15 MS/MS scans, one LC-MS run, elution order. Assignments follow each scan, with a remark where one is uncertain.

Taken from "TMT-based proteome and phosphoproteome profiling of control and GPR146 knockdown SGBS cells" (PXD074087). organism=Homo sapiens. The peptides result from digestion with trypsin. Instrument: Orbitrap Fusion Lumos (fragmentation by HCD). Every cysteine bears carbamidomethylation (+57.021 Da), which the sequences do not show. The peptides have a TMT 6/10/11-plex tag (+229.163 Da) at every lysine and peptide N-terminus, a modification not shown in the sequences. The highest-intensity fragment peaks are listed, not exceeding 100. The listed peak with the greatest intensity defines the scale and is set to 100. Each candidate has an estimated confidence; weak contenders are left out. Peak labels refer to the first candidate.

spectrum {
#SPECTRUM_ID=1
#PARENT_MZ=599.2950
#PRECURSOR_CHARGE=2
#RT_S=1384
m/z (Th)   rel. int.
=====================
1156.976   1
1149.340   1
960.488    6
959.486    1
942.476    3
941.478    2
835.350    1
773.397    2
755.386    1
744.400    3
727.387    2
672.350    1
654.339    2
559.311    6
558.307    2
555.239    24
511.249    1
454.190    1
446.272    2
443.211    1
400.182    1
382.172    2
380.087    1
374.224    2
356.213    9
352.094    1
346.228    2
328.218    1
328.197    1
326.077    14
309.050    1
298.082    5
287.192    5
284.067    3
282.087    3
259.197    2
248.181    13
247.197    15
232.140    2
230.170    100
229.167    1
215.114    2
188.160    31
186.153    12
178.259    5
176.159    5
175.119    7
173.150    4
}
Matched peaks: y1 (175.119), y2 (232.140), y4 (446.272), y7 (744.400), b1 (287.192), b2 (454.190), y2-NH3 (215.114), y3-NH3 (328.197), b2-H3PO4 (356.213), b5-H3PO4 (654.339), b6-H3PO4 (755.386), b6-H2O (835.350), a1 (259.197), tag ion (230.170)
ID: GS[+79.9663]PSNTIGR
Match probability: 0.85
Alternatives: n/a
Calculated mass: 1196.5754 Da; Source protein: CLIP-associating protein 1 (CLASP1, Q7Z460)

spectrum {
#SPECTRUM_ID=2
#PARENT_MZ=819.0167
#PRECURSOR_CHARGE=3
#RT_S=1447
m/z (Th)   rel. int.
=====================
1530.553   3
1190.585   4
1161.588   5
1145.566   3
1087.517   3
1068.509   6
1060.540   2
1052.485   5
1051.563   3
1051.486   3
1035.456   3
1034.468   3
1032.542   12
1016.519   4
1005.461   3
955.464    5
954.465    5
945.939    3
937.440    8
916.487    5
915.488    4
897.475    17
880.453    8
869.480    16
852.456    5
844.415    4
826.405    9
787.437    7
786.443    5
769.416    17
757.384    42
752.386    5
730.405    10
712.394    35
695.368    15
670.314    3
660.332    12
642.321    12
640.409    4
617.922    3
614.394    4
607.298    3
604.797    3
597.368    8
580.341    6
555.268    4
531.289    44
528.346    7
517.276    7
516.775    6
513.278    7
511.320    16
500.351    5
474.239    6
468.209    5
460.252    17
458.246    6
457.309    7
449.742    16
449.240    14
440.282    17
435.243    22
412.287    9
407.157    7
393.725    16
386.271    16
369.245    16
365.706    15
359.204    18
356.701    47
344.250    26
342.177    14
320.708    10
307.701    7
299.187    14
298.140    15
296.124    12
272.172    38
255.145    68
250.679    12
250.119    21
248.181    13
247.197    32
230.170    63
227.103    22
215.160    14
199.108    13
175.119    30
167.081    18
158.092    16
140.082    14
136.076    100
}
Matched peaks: y1 (175.119), y2 (272.172), y3 (359.204), y4 (460.252), y5 (531.289), y6 (660.332), y7 (757.384), b1 (386.271), b2 (457.309), b3 (528.346), y1-NH3 (158.092), y2-NH3 (255.145), y3-NH3 (342.177), y5-H2O (513.278), y6-H2O (642.321), y8-H3PO4 (826.405), y9-H3PO4 (954.465), y10-H3PO4 (1068.509), b2-NH3 (440.282), b3-NH3 (511.320), b4-H3PO4 (597.368), b4-H3PO4++ (299.187), b5-H3PO4 (712.394), b5-H3PO4++ (356.701), b6-H3PO4 (769.416), b7-H3PO4 (897.475), b7-H3PO4++ (449.240), b8-H3PO4 (1060.540), a3 (500.351), PE-CO internal (199.108), PE internal (227.103), PEA internal (298.140), YEN internal (407.157), imm(Y) (136.076), tag ion (230.170), b7-H3PO4++ 13C (449.742), y9-H3PO4 13C (955.464)
ID: RAAS[+79.9663]DGQYENQS[+79.9663]PEATSPR with an M+2 precursor
Match probability: 0.75
Alternatives: RAASDGQY[+79.9663]ENQS[+79.9663]PEATSPR with an M+2 precursor, 0.20
Source protein: Tensin-1 (TNS1, Q9HBL0)

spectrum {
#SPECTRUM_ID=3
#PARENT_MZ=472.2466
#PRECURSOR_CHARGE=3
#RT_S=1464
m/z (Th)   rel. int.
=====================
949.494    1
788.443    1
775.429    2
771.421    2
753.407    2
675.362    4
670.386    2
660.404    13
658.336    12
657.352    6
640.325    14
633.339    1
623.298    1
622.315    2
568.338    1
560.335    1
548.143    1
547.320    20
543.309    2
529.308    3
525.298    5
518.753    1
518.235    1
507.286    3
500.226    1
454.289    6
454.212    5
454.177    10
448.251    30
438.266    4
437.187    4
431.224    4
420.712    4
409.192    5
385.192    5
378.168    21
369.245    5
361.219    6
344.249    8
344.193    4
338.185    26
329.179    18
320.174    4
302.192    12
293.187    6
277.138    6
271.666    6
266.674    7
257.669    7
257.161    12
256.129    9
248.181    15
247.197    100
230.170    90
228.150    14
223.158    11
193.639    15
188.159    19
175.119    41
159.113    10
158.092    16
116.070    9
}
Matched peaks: y1 (175.119), y3 (361.219), y4 (448.251), y5 (547.320), y6 (660.404), y7 (775.429), b1++ (193.639), b2++ (277.138), b4++ (378.168), y1-NH3 (158.092), y2-NH3 (257.161), y3-NH3 (344.193), y4-NH3 (431.224), y5-H2O (529.308), b2-H3PO4++ (228.150), b3-H3PO4++ (271.666), b4-H3PO4 (657.352), b4-H3PO4++ (329.179), b7-H2O++ (518.753), tag ion (230.170)
ID: RS[+79.9663]SDIVSSVR
Match probability: 0.90
Alternatives: RSS[+79.9663]DIVSSVR, 0.05
Calculated mass: 1413.7180 Da; Source protein: GTPase-activating protein and VPS9 domain-containing protein 1 (GAPVD1, Q14C86)

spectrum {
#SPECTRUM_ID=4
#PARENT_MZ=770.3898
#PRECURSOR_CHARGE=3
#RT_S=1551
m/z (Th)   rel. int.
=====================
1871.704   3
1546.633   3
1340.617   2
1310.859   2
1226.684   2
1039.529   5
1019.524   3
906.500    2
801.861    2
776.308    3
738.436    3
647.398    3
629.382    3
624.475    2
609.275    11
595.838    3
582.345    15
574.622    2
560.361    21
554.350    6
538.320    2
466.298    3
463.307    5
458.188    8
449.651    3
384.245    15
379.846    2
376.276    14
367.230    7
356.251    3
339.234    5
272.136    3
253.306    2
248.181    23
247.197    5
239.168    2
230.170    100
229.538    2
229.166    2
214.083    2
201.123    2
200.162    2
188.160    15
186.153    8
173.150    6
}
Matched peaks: y1 (376.276), y2 (463.307), y3 (560.361), y4 (647.398), y10++ (595.838), b2 (384.245), b4 (582.345), y4-H2O (629.382), a2 (356.251), a4 (554.350), tag ion (230.170)
ID: PGPTPS[+79.9663]GTN[+0.9840]VGSSGRSPSK
Match probability: 0.70
Alternatives: PGPTPS[+79.9663]GTNVGSSGRSPSK with an M+1 precursor, 0.10; PGPTPSGT[+79.9663]NVGSSGRSPSK with an M+1 precursor, 0.05
Source protein: Protein transport protein Sec61 subunit beta (SEC61B, P60468)

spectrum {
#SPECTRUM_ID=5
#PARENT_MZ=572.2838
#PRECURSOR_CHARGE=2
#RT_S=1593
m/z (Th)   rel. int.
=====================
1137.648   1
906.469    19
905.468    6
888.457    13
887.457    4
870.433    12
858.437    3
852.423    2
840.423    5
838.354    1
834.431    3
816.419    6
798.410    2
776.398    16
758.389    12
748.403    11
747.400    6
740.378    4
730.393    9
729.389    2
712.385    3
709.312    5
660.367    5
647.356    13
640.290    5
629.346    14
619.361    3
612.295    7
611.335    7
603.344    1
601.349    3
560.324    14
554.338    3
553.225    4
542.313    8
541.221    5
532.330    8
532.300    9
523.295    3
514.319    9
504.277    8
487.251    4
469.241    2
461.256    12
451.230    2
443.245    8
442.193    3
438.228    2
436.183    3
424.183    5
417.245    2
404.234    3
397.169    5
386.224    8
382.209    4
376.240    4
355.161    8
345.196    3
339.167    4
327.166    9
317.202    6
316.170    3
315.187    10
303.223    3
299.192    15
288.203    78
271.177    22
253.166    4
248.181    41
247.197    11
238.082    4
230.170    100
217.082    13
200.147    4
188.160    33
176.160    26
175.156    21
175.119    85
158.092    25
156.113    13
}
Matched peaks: y1 (175.119), y2 (288.203), y3 (417.245), y4 (504.277), y5 (603.344), y6 (660.367), y7 (747.400), b1 (397.169), b3 (541.221), b4 (640.290), y1-NH3 (158.092), y2-NH3 (271.177), y4-NH3 (487.251), y7-H2O (729.389), b2-H3PO4 (386.224), b3-H3PO4 (443.245), b4-H3PO4 (542.313), b5-H3PO4 (629.346), b5-H2O (709.312), b6-H3PO4 (758.389), b6-H2O (838.354), a4 (612.295), prec-H3PO4++ (523.295), tag ion (230.170)
ID: S[+79.9663]SGVSEIR
Match probability: 0.90
Alternatives: SS[+79.9663]GVSEIR, 0.05
Calculated mass: 1142.5536 Da; Source protein: Heat shock protein beta-1 (HSPB1, P04792)

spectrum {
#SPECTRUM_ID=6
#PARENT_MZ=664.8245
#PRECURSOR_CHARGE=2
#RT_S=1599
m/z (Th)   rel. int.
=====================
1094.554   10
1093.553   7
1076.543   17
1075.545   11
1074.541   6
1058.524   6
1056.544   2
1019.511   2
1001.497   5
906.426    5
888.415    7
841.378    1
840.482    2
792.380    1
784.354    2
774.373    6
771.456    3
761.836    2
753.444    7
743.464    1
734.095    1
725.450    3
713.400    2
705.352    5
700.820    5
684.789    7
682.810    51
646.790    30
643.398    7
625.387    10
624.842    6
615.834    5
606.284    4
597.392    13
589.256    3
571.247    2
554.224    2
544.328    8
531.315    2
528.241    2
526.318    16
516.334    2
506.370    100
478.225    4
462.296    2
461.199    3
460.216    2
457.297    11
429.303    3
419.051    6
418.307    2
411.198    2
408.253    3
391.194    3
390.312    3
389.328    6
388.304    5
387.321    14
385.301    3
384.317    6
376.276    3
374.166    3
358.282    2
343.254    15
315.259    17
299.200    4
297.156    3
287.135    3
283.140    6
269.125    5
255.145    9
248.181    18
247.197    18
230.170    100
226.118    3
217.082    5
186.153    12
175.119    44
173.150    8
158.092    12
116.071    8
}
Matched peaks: y1 (175.119), y3 (391.194), y4 (478.225), y5 (606.284), y6 (705.352), b1 (343.254), b2 (457.297), y1-NH3 (158.092), y2-NH3 (287.135), y3-NH3 (374.166), y4-H2O (460.216), y4-NH3 (461.199), y5-NH3 (589.256), y7-H3PO4 (774.373), y8-H3PO4 (888.415), b3-H3PO4 (526.318), b4-H3PO4 (625.387), b5-H3PO4 (753.444), b6-H3PO4 (840.482), b8-H3PO4 (1056.544), a1 (315.259), a2 (429.303), prec-H3PO4++ (615.834), tag ion (230.170)
ID: LNS[+79.9663]VQSSER
Match probability: 0.99
Alternatives: n/a
Calculated mass: 1327.6336 Da; Source protein: Fatty acid synthase (FASN, P49327)

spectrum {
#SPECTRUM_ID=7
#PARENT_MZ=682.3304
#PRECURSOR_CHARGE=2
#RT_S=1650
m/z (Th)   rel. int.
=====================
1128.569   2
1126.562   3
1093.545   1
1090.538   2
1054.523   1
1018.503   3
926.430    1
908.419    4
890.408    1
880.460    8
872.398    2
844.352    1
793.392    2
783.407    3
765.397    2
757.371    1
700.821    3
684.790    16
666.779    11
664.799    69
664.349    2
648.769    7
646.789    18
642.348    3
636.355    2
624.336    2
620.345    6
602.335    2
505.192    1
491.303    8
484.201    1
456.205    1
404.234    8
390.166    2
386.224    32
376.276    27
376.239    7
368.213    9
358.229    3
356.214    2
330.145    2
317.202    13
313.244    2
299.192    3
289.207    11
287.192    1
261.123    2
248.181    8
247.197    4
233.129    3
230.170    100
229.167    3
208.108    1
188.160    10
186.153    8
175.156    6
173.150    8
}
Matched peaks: y1 (376.276), y2 (491.303), y3 (620.345), y4 (783.407), y5 (880.460), b1 (317.202), b2 (484.201), y3-H2O (602.335), y4-H2O (765.397), b2-H3PO4 (386.224), b6-H3PO4 (890.408), a1 (289.207), a2 (456.205), PYE internal (390.166), PYED internal (505.192), tag ion (230.170)
ID: SS[+79.9663]PYEDK
Match probability: 0.98
Alternatives: n/a
Calculated mass: 1362.6474 Da; Source protein: Serine/arginine repetitive matrix protein 2 (SRRM2, Q9UQ35)

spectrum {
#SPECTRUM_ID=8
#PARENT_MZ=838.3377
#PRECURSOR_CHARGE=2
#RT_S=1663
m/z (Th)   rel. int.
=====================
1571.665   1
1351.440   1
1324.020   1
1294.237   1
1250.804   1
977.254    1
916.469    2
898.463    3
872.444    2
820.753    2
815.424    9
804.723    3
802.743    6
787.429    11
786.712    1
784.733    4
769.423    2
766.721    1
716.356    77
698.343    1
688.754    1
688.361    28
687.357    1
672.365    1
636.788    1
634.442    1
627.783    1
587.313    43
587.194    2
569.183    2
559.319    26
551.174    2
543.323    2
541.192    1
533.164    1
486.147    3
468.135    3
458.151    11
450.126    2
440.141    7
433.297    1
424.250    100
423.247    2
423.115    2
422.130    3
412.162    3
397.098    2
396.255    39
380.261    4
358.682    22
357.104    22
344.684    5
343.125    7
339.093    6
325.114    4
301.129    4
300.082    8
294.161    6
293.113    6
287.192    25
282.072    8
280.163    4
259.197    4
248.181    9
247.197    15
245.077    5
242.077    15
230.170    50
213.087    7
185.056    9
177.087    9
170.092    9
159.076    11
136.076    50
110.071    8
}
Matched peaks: y2 (177.087), b1 (287.192), b2 (424.250), b3 (587.313), b4 (716.356), b5 (815.424), b6 (916.469), y2-H2O (159.076), b4-H2O (698.343), b6-H2O (898.463), b10-H3PO4++ (636.788), a1 (259.197), a2 (396.255), a3 (559.319), a4 (688.361), a5 (787.429), DE internal (245.077), YE internal (293.113), HY internal (301.129), imm(H) (110.071), imm(Y) (136.076), tag ion (230.170)
ID: GHYEVTGS[+79.9663]DDETG
Match probability: 0.95
Alternatives: n/a
Calculated mass: 1674.6613 Da; Source protein: Neuroblast differentiation-associated protein AHNAK (AHNAK, Q09666)

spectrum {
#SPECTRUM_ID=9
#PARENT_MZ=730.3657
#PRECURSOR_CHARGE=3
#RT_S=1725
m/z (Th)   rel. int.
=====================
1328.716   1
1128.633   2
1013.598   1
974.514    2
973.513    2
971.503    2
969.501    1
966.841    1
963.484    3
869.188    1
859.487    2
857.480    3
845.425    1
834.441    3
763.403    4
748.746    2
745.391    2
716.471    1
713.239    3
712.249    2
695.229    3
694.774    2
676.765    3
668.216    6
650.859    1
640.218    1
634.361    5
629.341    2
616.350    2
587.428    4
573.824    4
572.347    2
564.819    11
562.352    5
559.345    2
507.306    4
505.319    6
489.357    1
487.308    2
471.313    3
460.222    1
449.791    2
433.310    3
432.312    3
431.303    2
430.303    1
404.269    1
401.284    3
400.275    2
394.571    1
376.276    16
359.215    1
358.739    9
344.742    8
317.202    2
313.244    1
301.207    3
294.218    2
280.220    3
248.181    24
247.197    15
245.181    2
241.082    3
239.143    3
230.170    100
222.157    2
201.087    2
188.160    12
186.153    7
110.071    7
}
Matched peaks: y1 (376.276), y2 (505.319), y3 (634.361), y4 (763.403), y5 (834.441), y6 (963.484), b1 (587.428), b1++ (294.218), b2 (716.471), b2++ (358.739), y2-H2O (487.308), y3-H2O (616.350), y4-H2O (745.391), b4-H3PO4++ (449.791), b5-H3PO4 (1013.598), b5-H3PO4++ (507.306), b6-H3PO4 (1128.633), b6-H3PO4++ (564.819), b7-H3PO4++ (629.341), b8-H3PO4 (1328.716), tag ion (230.170)
ID: KEIS[+79.9663]DDEAEEEK
Match probability: 0.99
Alternatives: n/a
Calculated mass: 2188.0757 Da

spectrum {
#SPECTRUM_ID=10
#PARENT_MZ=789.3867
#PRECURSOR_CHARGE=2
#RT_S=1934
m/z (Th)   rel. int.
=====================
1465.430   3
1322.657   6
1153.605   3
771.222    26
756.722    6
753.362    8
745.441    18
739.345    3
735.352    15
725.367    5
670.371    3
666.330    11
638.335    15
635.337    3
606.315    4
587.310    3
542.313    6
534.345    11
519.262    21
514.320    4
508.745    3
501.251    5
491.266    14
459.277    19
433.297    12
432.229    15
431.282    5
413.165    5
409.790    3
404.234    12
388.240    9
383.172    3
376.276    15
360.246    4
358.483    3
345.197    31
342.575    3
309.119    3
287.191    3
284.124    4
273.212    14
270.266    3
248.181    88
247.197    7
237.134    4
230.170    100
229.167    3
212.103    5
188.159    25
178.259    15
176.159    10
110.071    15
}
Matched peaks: y1 (376.276), y2 (433.297), y3 (534.345), y5 (745.441), b1 (345.197), b2 (432.229), b3 (519.262), b4 (666.330), b3-H2O (501.251), b5-H3PO4 (735.352), a2 (404.234), a3 (491.266), a4 (638.335), tag ion (230.170)
ID: DSSFS[+79.9663]PNTGK
Match probability: 0.99
Alternatives: n/a
Calculated mass: 1576.7540 Da; Source protein: Non-selective voltage-gated ion channel VDAC1 (VDAC1, P21796)

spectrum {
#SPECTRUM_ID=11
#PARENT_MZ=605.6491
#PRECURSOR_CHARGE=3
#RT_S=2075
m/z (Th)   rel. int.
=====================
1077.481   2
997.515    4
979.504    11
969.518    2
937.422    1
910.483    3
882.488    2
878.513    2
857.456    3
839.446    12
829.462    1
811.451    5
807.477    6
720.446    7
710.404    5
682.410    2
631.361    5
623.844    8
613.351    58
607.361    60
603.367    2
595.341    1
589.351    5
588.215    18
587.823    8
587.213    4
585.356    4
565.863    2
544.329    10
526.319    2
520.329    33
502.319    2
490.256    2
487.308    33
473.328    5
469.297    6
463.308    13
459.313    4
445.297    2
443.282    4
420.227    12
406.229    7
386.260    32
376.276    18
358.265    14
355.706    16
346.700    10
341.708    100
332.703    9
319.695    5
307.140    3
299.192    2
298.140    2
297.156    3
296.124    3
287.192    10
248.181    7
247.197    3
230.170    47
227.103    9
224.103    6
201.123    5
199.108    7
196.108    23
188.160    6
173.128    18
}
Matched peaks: y1 (376.276), y2 (463.308), y3 (520.329), y4 (607.361), y5 (720.446), y6 (807.477), y7 (878.513), b1 (287.192), b2 (386.260), b3 (487.308), b4 (544.329), b7 (937.422), y2-H2O (445.297), y3-H2O (502.319), y4-H2O (589.351), b3-H2O (469.297), b4-H2O (526.319), b5-H3PO4 (613.351), b6-H3PO4 (710.404), b7-H3PO4 (839.446), b8-H3PO4 (910.483), b9-H3PO4 (997.515), b9-H2O (1077.481), a2 (358.265), a3 (459.313), VT-CO internal (173.128), PE-CO internal (199.108), VT internal (201.123), PE internal (227.103), PEA internal (298.140), tag ion (230.170)
ID: GVTGS[+79.9663]PEASISGSK
Match probability: 0.99
Alternatives: n/a
Calculated mass: 1813.9229 Da; Source protein: Neuroblast differentiation-associated protein AHNAK (AHNAK, Q09666)

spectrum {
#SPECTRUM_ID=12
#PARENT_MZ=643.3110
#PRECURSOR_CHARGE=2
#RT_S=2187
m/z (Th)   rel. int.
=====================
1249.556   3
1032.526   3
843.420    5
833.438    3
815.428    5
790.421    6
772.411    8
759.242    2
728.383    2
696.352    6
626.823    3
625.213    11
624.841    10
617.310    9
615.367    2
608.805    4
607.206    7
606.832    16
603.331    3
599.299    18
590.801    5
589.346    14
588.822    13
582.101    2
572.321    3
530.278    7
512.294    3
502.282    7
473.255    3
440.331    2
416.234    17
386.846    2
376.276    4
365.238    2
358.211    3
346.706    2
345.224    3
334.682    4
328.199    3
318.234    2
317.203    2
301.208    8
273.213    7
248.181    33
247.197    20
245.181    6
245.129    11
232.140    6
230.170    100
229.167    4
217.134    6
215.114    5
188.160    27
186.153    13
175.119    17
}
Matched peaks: y1 (175.119), y2 (232.140), y3 (345.224), y5 (589.346), b1 (301.208), b2 (416.234), b3 (473.255), b4 (530.278), y2-NH3 (215.114), y3-NH3 (328.199), y5-NH3 (572.321), y8-H3PO4 (772.411), b5-H3PO4 (599.299), b6-H3PO4 (696.352), b7-H3PO4 (843.420), a1 (273.213), a4 (502.282), PFL internal (358.211), tag ion (230.170)
ID: ADGGS[+79.9663]PFLGR
Match probability: 0.99
Alternatives: n/a
Calculated mass: 1284.6067 Da; Source protein: Vinexin (SORBS3, O60504)

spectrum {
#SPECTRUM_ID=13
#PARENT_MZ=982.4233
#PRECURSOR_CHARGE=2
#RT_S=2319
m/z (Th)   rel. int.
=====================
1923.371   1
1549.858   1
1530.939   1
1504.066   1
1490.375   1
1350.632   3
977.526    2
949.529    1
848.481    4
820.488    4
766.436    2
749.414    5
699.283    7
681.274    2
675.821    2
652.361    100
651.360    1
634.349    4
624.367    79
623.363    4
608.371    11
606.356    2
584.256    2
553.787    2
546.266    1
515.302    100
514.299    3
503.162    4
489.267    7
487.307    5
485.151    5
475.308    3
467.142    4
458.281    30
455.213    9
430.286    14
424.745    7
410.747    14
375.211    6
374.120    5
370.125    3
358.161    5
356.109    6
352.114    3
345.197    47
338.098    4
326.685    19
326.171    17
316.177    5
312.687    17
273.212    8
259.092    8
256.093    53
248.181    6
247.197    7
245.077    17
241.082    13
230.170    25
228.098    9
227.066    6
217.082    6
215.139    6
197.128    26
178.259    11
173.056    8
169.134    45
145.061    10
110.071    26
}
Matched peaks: b1 (345.197), b2 (458.281), b3 (515.302), b4 (652.361), b5 (749.414), b6 (848.481), b7 (977.526), b7++ (489.267), b8++ (553.787), b10 (1350.632), b10++ (675.821), y2-H3PO4 (145.061), b4-H2O (634.349), a2 (430.286), a3 (487.307), a4 (624.367), a6 (820.488), a7 (949.529), PV-CO internal (169.134), PV internal (197.128), ED-CO internal (217.082), ED-H2O internal (227.066), EE-H2O internal (241.082), ED internal (245.077), EE internal (259.092), PVE internal (326.171), EED-H2O internal (356.109), VEE internal (358.161), EED internal (374.120), PVEE internal (455.213), EEED internal (503.162), PVEEE internal (584.256), PVEEED internal (699.283), imm(H) (110.071), tag ion (230.170)
ID: DLGHPVEEEDELES[+79.9663]G
Match probability: 0.99
Alternatives: n/a
Calculated mass: 1962.8299 Da; Source protein: General vesicular transport factor p115 (USO1, O60763)

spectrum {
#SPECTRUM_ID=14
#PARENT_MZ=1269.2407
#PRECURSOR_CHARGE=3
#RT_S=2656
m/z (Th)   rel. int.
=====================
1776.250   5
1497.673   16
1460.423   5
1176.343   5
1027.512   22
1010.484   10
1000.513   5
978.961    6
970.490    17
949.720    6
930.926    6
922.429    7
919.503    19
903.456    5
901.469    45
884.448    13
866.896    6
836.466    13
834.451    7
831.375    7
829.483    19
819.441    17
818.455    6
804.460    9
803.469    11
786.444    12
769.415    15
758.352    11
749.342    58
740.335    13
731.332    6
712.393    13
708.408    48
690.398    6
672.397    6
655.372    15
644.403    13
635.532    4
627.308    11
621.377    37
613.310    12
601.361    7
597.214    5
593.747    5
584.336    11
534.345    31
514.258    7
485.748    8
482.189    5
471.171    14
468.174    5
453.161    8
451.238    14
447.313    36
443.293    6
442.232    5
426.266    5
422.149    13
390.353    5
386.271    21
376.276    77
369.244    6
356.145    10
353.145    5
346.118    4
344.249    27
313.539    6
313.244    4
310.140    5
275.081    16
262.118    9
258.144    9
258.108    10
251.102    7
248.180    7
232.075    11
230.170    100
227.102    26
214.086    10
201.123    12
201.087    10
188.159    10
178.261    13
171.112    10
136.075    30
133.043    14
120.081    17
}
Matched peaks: y1 (376.276), y2 (447.313), y3 (534.345), y4 (621.377), y5 (708.408), y6 (836.466), y14++ (866.896), b1 (386.271), b2 (443.293), b4 (601.361), b5 (672.397), b7 (786.444), b8 (901.469), b8++ (451.238), y5-H2O (690.398), y6-H2O (818.455), y6-NH3 (819.441), y7-CH4SO (919.503), b2-NH3 (426.266), b4-NH3 (584.336), b5-NH3 (655.372), b6-NH3 (712.393), b7-NH3 (769.415), b8-NH3 (884.448), b8-H2O++ (442.232), b9-H3PO4 (970.490), b9-H3PO4++ (485.748), b10-H3PO4 (1027.512), b10-H3PO4++ (514.258), b12-H3PO4++ (627.308), b14-H3PO4 (1497.673), b14-H3PO4++ (749.342), b17-H3PO4++ (930.926), a5 (644.403), LG internal (171.112), AE internal (201.087), LS internal (201.123), PE internal (227.102), AC internal (232.075), GAE internal (258.108), SLG internal (258.144), NF internal (262.118), CN internal (275.081), ACN internal (346.118), PEE internal (356.145), CNF internal (422.149), PEED internal (471.171), imm(F) (120.081), imm(C(cam)) (133.043), imm(Y) (136.075), tag ion (230.170)
ID: RGTGAGGDS[+79.9663]GPEEDYLSLGAEACNFM[+15.9949]QSSSAK with an M+2 precursor
Match probability: 0.99
Alternatives: n/a
Calculated mass: 3802.6857 Da; Source protein: Synaptopodin-2 (SYNPO2, Q9UMS6)

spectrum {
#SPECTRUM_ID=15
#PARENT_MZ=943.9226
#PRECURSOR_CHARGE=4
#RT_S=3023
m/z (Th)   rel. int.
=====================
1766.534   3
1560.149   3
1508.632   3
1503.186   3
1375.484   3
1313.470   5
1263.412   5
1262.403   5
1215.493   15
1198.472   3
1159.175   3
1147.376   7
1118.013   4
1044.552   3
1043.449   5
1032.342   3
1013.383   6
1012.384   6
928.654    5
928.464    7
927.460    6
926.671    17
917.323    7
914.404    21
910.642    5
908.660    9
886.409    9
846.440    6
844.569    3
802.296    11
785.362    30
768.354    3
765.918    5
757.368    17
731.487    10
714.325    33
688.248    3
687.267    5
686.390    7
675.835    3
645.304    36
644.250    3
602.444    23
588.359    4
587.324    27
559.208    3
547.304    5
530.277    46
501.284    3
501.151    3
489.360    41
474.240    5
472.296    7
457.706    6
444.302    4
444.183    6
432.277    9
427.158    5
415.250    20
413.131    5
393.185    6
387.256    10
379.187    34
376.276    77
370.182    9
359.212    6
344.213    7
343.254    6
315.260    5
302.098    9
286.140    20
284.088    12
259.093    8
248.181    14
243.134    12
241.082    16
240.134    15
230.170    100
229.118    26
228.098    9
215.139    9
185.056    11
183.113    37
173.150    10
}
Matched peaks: y1 (376.276), y2 (489.360), y3 (602.444), y4 (731.487), y5 (844.569), y11++ (765.918), b2 (344.213), b3 (415.250), b4 (530.277), b5 (645.304), b8 (1012.384), b11 (1313.470), b6-H3PO4 (714.325), b7-H3PO4 (785.362), b8-H3PO4 (914.404), b11-H3PO4 (1215.493), a3 (387.256), GDL internal (286.140), ADD internal (302.098), DRGD internal (444.183), tag ion (230.170), b8 13C (1013.383)
ID: GGADDS[+79.9663]AEEGDLLDDDDNEDRGDDQLELIK
Match probability: 0.90
Alternatives: n/a
Calculated mass: 3771.6526 Da; Source protein: Heterogeneous nuclear ribonucleoproteins C1/C2 (HNRNPC, P07910)